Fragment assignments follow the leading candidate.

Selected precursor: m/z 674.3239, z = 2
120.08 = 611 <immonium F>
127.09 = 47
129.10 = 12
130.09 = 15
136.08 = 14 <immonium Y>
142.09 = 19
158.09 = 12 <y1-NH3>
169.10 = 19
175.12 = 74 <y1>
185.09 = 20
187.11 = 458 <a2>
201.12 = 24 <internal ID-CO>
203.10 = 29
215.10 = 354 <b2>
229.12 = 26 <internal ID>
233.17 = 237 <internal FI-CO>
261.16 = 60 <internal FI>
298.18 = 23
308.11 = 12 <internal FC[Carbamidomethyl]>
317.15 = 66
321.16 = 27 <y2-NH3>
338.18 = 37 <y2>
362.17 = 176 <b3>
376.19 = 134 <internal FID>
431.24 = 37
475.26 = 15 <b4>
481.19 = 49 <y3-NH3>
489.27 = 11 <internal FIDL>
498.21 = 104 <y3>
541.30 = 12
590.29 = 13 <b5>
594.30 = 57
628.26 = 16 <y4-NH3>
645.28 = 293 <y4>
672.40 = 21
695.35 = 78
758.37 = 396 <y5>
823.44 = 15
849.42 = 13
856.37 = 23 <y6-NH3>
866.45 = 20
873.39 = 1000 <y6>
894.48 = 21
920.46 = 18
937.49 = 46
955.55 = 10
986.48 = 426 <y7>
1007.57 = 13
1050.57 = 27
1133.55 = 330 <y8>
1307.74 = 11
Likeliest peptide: DVFIDLFC[Carbamidomethyl]YR
Certainty: almost certain
Mods: carbamidomethylation on C8
Formula: C63H90N14O17S
Precursor mass error: +0.3 ppm
Explained intensity: 88%
Bond coverage: 8 of 9
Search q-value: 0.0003

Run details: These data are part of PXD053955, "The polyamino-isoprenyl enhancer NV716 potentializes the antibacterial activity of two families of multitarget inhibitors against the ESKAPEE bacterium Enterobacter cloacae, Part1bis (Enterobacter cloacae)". In terms of species, the sample is from Enterobacter cloacae. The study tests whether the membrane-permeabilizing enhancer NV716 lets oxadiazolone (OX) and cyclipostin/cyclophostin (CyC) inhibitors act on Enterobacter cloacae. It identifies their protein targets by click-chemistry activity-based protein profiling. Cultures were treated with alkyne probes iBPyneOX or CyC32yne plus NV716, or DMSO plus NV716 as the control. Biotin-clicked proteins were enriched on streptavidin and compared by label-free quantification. The sample: strain: ATCC 23355; material: cell lysate; extract: streptavidin enrichment of click-labelled proteins. Enzyme used for proteolysis: trypsin. The instrument was Q Exactive Plus. Fragments with a clear isotope pattern were recalculated as singly charged ions.